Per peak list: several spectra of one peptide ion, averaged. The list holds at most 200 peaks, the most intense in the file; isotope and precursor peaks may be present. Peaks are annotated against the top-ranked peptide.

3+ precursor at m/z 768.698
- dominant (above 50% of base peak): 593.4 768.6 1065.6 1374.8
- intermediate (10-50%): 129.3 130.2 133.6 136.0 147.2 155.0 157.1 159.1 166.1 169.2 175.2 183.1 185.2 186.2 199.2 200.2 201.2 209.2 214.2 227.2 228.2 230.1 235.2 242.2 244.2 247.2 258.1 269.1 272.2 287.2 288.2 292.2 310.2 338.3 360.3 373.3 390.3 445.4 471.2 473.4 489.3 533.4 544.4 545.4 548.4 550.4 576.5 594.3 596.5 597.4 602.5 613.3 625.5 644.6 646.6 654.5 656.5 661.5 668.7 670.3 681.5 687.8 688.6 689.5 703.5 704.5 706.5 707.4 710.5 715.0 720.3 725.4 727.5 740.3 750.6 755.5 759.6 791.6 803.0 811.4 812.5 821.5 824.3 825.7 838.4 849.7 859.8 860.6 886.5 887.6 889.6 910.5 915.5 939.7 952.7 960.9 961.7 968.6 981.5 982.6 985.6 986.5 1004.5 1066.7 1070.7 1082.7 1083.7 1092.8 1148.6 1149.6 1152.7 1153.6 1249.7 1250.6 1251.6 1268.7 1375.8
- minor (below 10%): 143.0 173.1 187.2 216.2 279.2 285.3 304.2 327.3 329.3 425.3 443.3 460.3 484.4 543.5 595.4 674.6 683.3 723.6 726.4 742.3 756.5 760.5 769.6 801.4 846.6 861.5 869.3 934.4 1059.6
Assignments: 175.2 (y1 +R) | 460.3 (y4 +LTA) | 597.4 (y5 +H) | 654.5 (y6 +G) | 755.5 (y7 +T) | 886.5 (y8 +M) | 985.6 (y9 +V) | 1148.6 (y10 +Y) | 1374.8 (y12 +PE) | 687.8 (y12²⁺) | 723.6 (y13²⁺ +A) | 869.3 (y16²⁺ +GYA) | 247.2 (b2 +VM(ox)) | 304.2 (b3 +G) | 625.5 (b6 +TYG) | 1065.6 (b20²⁺) | 157.1 (y1-H2O) | 228.2 (y2-H2O) | 329.3 (y3-H2O) | 443.3 (y4-NH3) | 968.6 (y9-NH3) | 136.0 (imm. Y) | 756.5 (y7 M+1) | 887.6 (y8 M+1) | 986.5 (y9 M+1) | 1149.6 (y10 M+1) | 1375.8 (y12 M+1)
Best candidate: VM(ox)GTYGYAAPEYVMTGHLTAR
ID confidence: 99%
PTMs: oxidation on M2
Chemical formula: C102H154N26O31S2
Calculated monoisotopic mass: 2303.0715 Da
Share of listed intensity explained: 21%
Residues the ladder does not order: V1-M2, T4-Y5, Y7-A8, P10-E11, L18-A20

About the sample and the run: Organism of origin: Zea mays. Fragment ions were generated by HCD. Fragment m/z values are accurate only to about 0.5.